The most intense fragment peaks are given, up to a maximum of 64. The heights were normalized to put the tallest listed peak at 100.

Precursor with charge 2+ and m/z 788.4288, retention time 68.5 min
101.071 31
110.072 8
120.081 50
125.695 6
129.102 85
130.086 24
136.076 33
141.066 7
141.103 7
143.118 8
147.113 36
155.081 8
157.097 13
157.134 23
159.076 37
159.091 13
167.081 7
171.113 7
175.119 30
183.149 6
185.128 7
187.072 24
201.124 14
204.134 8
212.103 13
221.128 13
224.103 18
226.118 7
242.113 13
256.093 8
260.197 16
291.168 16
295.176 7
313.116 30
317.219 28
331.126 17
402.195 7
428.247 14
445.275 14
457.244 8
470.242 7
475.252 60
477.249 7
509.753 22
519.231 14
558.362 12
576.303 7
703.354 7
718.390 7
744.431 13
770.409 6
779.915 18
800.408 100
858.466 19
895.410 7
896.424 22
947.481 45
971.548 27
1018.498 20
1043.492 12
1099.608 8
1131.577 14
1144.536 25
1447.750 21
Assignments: y1-18 (129.102); imm(F) (120.081); y1 (147.113); imm(Q) (101.071); y3 (317.219); y8 (971.548); y1-17 (130.086); b9(2+) (509.753); y13 (1447.750); b9 (1018.498); y7 (858.466); precursor-17(2+) (779.915); y2 (260.197); y4-17 (428.247); b10 (1131.577); y4 (445.275); y6 (744.431); y5 (558.362); y9 (1099.608); b7 (718.390); b3-17 (226.118); b5 (477.249)
Interpretation: KGGSFQLNE(+57.02)LQGLK
Est. probability: 90%
Modified residues: carbamidomethylation on E9
Mass error: +0.9 ppm
Backbone bonds with an ion: 10 of 13
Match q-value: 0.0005
Protein match: Lactotransferrin (LTF, P02788)
Protein positions: 119-132
Precursor neutral mass: 1574.843 Da
Order not fixed by the main ion series: G2-F5

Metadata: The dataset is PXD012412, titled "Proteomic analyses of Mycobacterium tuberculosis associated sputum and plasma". Species listed for the study: Mycobacterium tuberculosis and Homo sapiens. Sample details: extract: FASP tryptic digest. The enzyme used for digestion was trypsin. Data were collected with HCD fragmentation on Q Exactive.